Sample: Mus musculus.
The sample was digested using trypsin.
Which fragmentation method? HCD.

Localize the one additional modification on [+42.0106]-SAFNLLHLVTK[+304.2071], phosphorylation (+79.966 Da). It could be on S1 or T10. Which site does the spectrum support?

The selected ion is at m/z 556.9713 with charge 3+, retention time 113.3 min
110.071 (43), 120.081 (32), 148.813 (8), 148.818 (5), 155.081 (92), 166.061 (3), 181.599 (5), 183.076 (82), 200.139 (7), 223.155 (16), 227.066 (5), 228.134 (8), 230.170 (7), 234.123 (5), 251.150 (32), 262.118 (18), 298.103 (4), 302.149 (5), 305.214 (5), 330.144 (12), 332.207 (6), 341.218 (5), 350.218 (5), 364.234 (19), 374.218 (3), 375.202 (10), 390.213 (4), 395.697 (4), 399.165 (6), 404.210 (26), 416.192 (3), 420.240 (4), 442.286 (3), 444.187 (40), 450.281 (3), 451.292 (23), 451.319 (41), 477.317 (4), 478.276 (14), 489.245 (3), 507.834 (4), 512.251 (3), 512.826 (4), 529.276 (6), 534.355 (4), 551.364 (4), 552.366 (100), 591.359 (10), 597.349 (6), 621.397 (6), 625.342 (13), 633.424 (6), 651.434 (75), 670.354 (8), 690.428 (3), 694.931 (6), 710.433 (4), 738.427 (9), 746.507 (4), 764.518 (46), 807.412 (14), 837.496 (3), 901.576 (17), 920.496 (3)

S1 accounts for y2 at 552.366, y3 at 651.434 and y4 at 764.518, which T10 cannot do. The location is S1: [+42.0106]-S[+79.9663]AFNLLHLVTK[+304.2071].

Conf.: 99%
Marked peaks: 110.071 (immonium H) | 120.081 (immonium F) | 183.076 (b2-H3PO4) | 200.139 (int. NL-CO) | 223.155 (int. LH-CO) | 228.134 (int. NL) | 234.123 (int. FN-CO) | 251.150 (int. LH) | 262.118 (int. FN) | 305.214 (whole tag) | 330.144 (b3-H3PO4) | 341.218 (int. NLL) | 350.218 (int. HLV) | 364.234 (int. LLH) | 375.202 (int. FNL) | 404.210 (b7-H3PO4++) | 442.286 (y5-H2O++) | 444.187 (b4-H3PO4) | 451.292 (y5++) | 451.319 (y1) | 477.317 (int. LLHL) | 478.276 (int. NLLH) | 507.834 (y6++) | 534.355 (y2-H2O) | 552.366 (y2) | 621.397 (y8++) | 633.424 (y3-H2O) | 651.434 (y3) | 670.354 (b6-H3PO4) | 694.931 (y9++) | 746.507 (y4-H2O) | 764.518 (y4) | 807.412 (b7-H3PO4) | 901.576 (y5) | 920.496 (b8-H3PO4)